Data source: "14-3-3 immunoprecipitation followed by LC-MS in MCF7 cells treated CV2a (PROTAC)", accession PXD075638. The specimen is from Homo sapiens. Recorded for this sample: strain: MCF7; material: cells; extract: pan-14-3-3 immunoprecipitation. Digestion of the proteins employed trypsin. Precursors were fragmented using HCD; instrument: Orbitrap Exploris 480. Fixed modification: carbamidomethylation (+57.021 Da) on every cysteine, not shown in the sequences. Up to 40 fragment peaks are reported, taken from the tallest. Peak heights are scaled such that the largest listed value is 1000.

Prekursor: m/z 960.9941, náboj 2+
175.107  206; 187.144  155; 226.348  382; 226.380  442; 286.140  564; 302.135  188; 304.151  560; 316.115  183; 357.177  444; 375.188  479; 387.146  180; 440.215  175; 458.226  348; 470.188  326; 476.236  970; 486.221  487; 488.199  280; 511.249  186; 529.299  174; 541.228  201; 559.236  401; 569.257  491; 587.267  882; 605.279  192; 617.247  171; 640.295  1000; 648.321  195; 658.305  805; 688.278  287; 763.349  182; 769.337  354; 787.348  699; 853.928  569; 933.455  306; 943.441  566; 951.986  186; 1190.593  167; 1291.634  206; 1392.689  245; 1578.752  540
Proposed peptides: not identified
Precursor neutral mass: 1919.974 Da